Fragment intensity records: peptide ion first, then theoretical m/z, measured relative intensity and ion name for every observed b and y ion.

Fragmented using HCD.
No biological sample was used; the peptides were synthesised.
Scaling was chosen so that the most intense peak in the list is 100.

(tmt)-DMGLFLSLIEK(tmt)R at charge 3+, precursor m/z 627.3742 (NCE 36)
266.692   100 [y2++]
646.343   93 [b4+]
793.412   87 [b5+]
175.119   65 [y1+]
853.502   49 [b11++]
768.463   43 [y11++]
345.197   42 [b1+]
906.496   37 [b6+]
993.528   32 [b7+]
974.620   30 [y6+]
533.259   29 [b3+]
702.942   20 [y10++]
532.377   18 [y2+]
774.503   17 [y4+]
661.419   14 [y3+]
1348.738   14 [b10+]
1087.704   13 [y7+]
617.890   12 [y8++]
476.238   11 [b2+]
487.813   11 [y6++]
887.588   11 [y5+]
1106.612   11 [b8+]
444.297   10 [y5++]
1219.696   10 [b9+]
1234.772   10 [y8+]
387.755   8 [y4++]
544.355   8 [y7++]
331.213   6 [y3++]
674.432   5 [y9++]

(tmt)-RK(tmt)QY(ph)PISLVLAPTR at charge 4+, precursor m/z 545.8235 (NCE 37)
557.341   100 [y5+]
444.257   67 [y4+]
373.219   59 [y3+]
762.939   33 [b8++]
706.397   30 [b7++]
656.409   26 [y6+]
471.267   23 [b7+++]
812.473   23 [b9++]
372.211   18 [b4+++]
442.256   17 [b6+++]
175.119   16 [y1+]
557.812   16 [b4++]
662.881   15 [b6++]
187.113   12 [y3++]
404.562   11 [b5+++]
508.962   9 [b8+++]
856.525   5 [y8+]
276.167   4 [y2+]
291.201   4 [b3+++]
769.493   4 [y7+]
436.298   3 [b3++]
541.984   3 [b9+++]
606.339   3 [b5++]
869.015   3 [b10++]
222.632   2 [y4++]
386.271   2 [b1+]
372.268   1 [b2++]

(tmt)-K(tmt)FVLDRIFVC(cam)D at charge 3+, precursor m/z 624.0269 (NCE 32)
531.342   100 [b5++]
294.075   94 [y2+]
417.286   68 [b3++]
739.468   51 [b8++]
294.218   47 [b1++]
789.003   47 [b9++]
809.397   40 [y6+]
367.752   32 [b2++]
1037.508   29 [y8+]
473.828   22 [b4++]
609.392   18 [b6++]
393.144   13 [y3+]
1136.577   13 [y9+]
665.934   9 [b7++]
924.424   9 [y7+]
134.045   8 [y1+]
540.212   5 [y4+]

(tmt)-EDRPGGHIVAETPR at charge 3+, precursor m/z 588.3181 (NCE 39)
695.867   100 [b11++]
672.367   72 [y6+]
489.751   71 [b7++]
595.828   54 [b9++]
373.219   52 [y3+]
573.299   52 [y5+]
631.346   50 [b10++]
785.452   50 [y7+]
546.293   46 [b8++]
175.119   45 [y1+]
645.357   40 [y12++]
794.918   33 [b13++]
1133.606   26 [y11+]
272.172   24 [y2+]
746.391   24 [b12++]
702.871   23 [y13++]
421.222   21 [b6++]
474.240   20 [b2+]
315.674   19 [b3++]
359.213   18 [b1+]

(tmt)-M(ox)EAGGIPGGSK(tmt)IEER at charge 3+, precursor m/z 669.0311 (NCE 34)
601.341   100 [y9++]
304.162   94 [y2+]
175.119   63 [y1+]
691.328   16 [b5+]
750.423   13 [y13++]
814.944   10 [y14++]
377.206   9 [b1+]
851.466   9 [b13++]
714.904   8 [y12++]
804.412   8 [b6+]
1201.674   7 [y9+]
506.248   6 [b2+]
524.303   5 [y7++]
686.393   5 [y11++]
915.987   5 [b14++]
433.204   4 [y3+]
452.277   3 [y5++]
546.288   3 [y4+]
552.814   3 [y8++]
577.285   3 [b3+]
657.883   3 [y10++]
495.793   2 [y6++]
634.307   2 [b4+]
730.403   2 [b11++]
786.945   1 [b12++]
1104.621   1 [y8+]

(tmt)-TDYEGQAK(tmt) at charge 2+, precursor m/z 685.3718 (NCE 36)
446.245   100 [b2+]
924.499   76 [y6+]
632.393   56 [y4+]
738.351   39 [b4+]
923.431   34 [b6+]
1039.526   34 [y7+]
376.276   31 [y1+]
447.313   31 [y2+]
761.435   23 [y5+]
331.218   19 [b1+]
609.308   11 [b3+]
994.468   10 [b7+]
795.372   9 [b5+]

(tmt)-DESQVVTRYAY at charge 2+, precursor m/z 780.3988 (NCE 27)
689.862   100 [b10++]
572.812   90 [b8++]
788.399   80 [b5+]
772.399   77 [y6+]
345.197   60 [b1+]
887.467   59 [b6+]
474.240   51 [b2+]
689.330   51 [b4+]
654.343   38 [b9++]
1215.600   35 [y10+]
1086.558   33 [y9+]
673.330   23 [y5+]
561.272   20 [b3+]
871.467   15 [y7+]
988.515   13 [b7+]
253.118   11 [y2+]
999.526   11 [y8+]
572.283   10 [y4+]
182.081   9 [y1+]
416.182   7 [y3+]

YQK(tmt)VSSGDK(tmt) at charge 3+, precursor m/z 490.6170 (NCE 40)
376.276   100 [y1+]
722.388   78 [y5+]
635.356   70 [y4+]
325.197   47 [b3++]
548.324   47 [y3+]
292.129   35 [b2+]
589.861   28 [y7++]
649.387   26 [b3+]
491.303   25 [y2+]
821.457   16 [y6+]
653.890   5 [y8++]